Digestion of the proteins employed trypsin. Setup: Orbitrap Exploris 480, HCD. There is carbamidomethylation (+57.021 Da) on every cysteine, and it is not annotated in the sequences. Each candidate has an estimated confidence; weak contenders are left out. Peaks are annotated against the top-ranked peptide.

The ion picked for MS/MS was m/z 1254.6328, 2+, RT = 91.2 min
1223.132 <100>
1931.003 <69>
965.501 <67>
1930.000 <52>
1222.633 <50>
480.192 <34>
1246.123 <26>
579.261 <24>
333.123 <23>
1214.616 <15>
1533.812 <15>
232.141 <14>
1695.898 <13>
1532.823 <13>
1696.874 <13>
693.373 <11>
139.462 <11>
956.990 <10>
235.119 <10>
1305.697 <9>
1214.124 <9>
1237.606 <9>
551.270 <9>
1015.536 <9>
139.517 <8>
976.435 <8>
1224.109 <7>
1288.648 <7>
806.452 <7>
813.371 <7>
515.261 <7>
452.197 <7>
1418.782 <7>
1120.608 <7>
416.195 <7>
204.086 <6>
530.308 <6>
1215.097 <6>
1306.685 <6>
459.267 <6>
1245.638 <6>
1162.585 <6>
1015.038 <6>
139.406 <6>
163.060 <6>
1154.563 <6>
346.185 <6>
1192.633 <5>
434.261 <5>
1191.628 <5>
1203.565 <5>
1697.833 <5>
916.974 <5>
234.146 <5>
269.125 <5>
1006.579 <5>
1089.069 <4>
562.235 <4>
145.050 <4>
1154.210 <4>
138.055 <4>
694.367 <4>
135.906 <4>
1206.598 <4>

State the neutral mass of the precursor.
The value is 2507.251 Da, the product of (m/z − 1.00728) and 2.

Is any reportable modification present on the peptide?
Affirmative: oxidation on M3.

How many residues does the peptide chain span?
It contains 22 residues.

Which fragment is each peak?
232.14 y2 | 235.12 int. PH | 269.13 b3-CH4SO | 333.12 b3 | 346.19 y3 | 416.20 b4-CH4SO | 452.20 a4 | 459.27 y4 | 480.19 b4 | 515.26 b5-CH4SO | 530.31 y5 | 551.27 a5 | 562.24 b5-NH3 | 579.26 b5 | 693.37 y6 | 806.45 y7 | 813.37 b7 | 916.97 y16^2 | 956.99 y17-NH3^2 | 965.50 y17^2 | 976.44 b8 | 1006.58 y9 | 1015.04 y18^2 | 1015.54 y18^2+i | 1120.61 y10 | 1203.57 b10 | 1222.63 p-CH4SO^2 | 1223.13 p-CH4SO^2+i | 1245.64 p-H2O^2 | 1246.12 p-NH3^2 | 1305.70 y12 | 1418.78 y13 | 1532.82 y14 | 1695.90 y15 | 1930.00 y17 | 1931.00 y17+i

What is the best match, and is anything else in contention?
NAM[Oxidation]FVPHYNLNANSIIYALNGR
Confidence: firm, 99%
Also possible: none close

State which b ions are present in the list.
b3, b4, b5, b7, b8 and b10.

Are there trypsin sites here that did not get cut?
Zero missed sites.

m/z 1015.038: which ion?
The peak at m/z 1015.038 comes from y18^2, that is, the last 18 residues (VPHYNLNANSIIYALNGR), charge 2+.